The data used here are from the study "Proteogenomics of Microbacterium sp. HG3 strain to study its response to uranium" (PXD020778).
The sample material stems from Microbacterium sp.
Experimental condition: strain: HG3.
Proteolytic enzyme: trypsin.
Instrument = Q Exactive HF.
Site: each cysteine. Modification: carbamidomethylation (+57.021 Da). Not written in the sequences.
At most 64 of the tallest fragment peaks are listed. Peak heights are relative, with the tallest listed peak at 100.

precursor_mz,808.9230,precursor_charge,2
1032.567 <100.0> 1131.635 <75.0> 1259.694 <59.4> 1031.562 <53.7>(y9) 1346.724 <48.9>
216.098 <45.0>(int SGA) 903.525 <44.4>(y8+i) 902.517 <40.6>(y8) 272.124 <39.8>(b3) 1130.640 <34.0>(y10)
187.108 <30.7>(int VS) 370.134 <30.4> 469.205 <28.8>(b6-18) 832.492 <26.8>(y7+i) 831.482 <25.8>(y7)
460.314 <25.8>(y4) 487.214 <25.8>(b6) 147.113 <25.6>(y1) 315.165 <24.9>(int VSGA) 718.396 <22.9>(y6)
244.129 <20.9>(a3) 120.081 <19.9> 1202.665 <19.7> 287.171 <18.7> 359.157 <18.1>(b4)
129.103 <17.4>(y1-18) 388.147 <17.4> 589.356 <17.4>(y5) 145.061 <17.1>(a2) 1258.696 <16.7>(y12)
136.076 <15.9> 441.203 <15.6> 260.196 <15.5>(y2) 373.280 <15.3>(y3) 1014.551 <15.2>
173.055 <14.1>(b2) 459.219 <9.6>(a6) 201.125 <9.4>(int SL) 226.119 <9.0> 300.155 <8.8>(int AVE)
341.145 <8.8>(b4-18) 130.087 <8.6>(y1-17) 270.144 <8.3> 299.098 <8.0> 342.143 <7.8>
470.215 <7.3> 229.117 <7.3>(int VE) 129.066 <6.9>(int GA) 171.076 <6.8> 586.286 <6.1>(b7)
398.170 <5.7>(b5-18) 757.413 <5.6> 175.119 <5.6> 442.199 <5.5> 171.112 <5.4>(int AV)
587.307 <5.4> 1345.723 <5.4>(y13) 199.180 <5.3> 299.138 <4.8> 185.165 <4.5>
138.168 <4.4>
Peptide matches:
* GDVSGAVEALEESLLK (0.99)
Mods: none; Elemental formula: C69H117N17O27; Calculated mass: 1615.8305 Da; Error: +0.6 ppm; Intensity explained: 58%; Bond coverage: 13 of 15; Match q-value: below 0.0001